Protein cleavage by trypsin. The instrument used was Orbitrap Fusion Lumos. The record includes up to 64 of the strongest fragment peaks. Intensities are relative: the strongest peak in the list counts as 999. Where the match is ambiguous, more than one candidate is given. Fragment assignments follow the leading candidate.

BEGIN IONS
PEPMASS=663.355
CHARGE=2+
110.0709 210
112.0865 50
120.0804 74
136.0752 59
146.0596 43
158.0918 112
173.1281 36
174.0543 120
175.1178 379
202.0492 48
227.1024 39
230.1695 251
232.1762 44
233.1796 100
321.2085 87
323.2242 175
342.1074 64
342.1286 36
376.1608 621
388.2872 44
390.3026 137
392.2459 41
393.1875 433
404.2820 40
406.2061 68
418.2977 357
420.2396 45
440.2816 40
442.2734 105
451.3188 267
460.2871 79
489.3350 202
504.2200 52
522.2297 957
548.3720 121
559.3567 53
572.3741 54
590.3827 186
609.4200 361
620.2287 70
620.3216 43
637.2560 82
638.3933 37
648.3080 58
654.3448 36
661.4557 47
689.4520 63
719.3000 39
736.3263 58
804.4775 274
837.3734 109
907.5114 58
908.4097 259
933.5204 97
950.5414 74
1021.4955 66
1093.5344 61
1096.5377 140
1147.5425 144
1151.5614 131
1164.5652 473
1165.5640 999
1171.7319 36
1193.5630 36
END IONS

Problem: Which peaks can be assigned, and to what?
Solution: 112.09 immonium R-NH3, 158.09 y1-NH3, 175.12 y1, 376.16 y2-NH3, 390.30 a1, 393.19 y2, 418.30 b1, 489.34 b2, 504.22 y3-H2O, 522.23 y3, 572.37 b3-H2O, 590.38 b3, 620.23 y4-NH3, 637.26 y4, 654.34 precursor-H2O 2+, 661.46 a4, 689.45 b4, 719.30 y5-NH3, 736.33 y5, 804.48 b5, 837.37 y6, 908.41 y7, 933.52 b6

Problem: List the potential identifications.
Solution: [+304.2071]-LATVDEW[+31.9898]R
Certainty: 90%

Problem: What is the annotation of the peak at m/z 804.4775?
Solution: The identity of the m/z 804.4775 peak is b5: the first 5 residues (LATVD), charge 1+.

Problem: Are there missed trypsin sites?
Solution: No missed sites.

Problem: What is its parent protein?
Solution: N-acylneuraminate cytidylyltransferase (Cmas, Q99KK2), residues 349 to 356.